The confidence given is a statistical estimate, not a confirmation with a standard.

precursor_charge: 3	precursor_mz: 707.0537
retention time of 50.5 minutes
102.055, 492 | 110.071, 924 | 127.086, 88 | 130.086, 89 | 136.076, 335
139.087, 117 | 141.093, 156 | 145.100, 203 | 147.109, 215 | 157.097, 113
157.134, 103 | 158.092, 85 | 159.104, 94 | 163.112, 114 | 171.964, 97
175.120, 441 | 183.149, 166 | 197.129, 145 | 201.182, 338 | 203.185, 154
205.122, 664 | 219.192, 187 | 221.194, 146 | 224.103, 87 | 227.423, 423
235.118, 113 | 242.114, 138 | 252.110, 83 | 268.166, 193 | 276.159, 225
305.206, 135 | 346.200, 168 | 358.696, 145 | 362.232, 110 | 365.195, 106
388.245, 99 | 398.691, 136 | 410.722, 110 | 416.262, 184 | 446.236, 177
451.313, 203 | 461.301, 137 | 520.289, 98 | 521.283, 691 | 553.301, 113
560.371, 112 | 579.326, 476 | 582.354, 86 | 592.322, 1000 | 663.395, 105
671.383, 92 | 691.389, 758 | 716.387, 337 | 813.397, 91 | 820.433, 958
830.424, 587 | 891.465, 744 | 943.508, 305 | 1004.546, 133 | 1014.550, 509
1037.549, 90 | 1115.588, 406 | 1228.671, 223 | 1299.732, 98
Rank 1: (+304.21)-TDAVEALTALNHYQIR
Assignment confidence: confident
Intensity explained: 61%
Cleavages seen: 13 of 15
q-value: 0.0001
Assignments: imm(E) 102.055, imm(H) 110.071, imm(Y) 136.076, y1-NH3 158.092, y1 175.120, NH internal 252.110, y5²⁺ 358.696, y3 416.262, b2 521.283, y4 579.326, b3 592.322, a4 663.395, b4 691.389, y5 716.387, y6-NH3 813.397, b5 820.433, y6 830.424, b6 891.465, y7 943.508, b7 1004.546, y8 1014.550, y9 1115.588, y10 1228.671, y11 1299.732

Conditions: The sample was taken from Capra hircus. enzyme=trypsin. Run on Q Exactive HF.